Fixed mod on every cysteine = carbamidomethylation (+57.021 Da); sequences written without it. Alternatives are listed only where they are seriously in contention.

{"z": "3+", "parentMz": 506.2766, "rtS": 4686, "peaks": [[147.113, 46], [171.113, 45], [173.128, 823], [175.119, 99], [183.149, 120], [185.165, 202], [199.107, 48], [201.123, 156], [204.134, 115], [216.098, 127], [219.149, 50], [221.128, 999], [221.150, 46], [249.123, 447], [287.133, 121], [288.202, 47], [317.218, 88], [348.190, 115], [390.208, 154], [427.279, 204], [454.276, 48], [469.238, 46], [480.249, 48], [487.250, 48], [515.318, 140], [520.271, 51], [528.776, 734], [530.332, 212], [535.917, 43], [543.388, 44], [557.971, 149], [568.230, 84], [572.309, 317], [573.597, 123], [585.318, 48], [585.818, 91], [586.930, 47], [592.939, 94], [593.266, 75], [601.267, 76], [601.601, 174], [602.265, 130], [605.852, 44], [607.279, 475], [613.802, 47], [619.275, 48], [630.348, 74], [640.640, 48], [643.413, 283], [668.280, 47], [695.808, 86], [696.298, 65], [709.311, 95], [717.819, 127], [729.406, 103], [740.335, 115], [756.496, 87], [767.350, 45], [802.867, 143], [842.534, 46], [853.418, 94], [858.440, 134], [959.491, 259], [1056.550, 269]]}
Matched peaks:
147.113: y1 +K
204.134: y2 +G
317.218: y3 +L
454.276: y4 +H
729.406: y6 +QF
858.440: y7 +E
959.491: y8 +T
480.249: y8++
1056.550: y9 +P
528.776: y9++
585.318: y10++ +L
249.123: b2 +TF
348.190: b3 +V
221.128: a2
740.335: internal PTEQFH
ID: TFVLPTEQFHLGK (near certain)
Modified residues: none
Matched intensity: 37%
Protein's organism: Homo sapiens
Observed mass: 1515.808 Da
Residues the ladder does not order: T1-F2, Q8-F9

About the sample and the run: organism=Homo sapiens. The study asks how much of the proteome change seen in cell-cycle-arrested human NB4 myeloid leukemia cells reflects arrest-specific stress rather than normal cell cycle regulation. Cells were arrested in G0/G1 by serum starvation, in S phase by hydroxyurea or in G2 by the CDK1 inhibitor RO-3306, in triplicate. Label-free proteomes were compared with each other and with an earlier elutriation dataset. Recorded for this sample: strain: NB4; material: cells; medium: RPMI-1640; method: label-free nanoLC-MS/MS, Q Exactive, Top10 HCD. How were the ions fragmented? By HCD.